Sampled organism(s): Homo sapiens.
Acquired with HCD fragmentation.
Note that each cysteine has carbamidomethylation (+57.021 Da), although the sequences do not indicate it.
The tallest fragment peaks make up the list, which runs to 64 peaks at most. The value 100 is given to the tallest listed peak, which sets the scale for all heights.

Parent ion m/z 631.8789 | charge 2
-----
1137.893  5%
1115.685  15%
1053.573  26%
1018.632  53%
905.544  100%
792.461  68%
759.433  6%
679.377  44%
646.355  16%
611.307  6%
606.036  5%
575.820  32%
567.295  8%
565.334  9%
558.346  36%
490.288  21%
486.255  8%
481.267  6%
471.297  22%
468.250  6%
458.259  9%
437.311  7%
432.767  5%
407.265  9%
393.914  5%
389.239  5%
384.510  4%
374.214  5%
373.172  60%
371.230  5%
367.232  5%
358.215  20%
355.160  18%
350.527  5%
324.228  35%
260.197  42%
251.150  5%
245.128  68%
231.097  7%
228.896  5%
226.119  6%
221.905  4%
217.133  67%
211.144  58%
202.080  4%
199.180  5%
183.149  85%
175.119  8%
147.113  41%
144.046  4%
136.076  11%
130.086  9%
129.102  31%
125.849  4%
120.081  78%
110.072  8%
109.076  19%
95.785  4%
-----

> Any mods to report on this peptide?
None to report.

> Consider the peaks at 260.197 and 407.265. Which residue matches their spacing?
Difference 147.068, in line with phenylalanine (F) (residue mass 147.068).

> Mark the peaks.
147.113 y1
260.197 y2
407.265 y3
565.334 y5
679.377 y6
792.461 y7
905.544 y8
1018.632 y9
1115.685 y10
558.346 y10(2+)
245.128 b2
358.215 b3
471.297 b4
129.102 y1-18
130.086 y1-17
217.133 a2
183.149 PI-28 internal
211.144 PI internal
324.228 PIL internal
437.311 PILI internal
120.081 immonium F

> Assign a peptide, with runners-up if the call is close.
* FPILINSAFLK (prob. 99%)

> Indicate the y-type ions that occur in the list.
y1, y2, y3, y5, y6, y7, y8, y9 and y10.

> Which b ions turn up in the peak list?
b2, b3 and b4.

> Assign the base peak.
m/z 905.544 is identified as y8, representing the last 8 residues (LINSAFLK), charge 1+.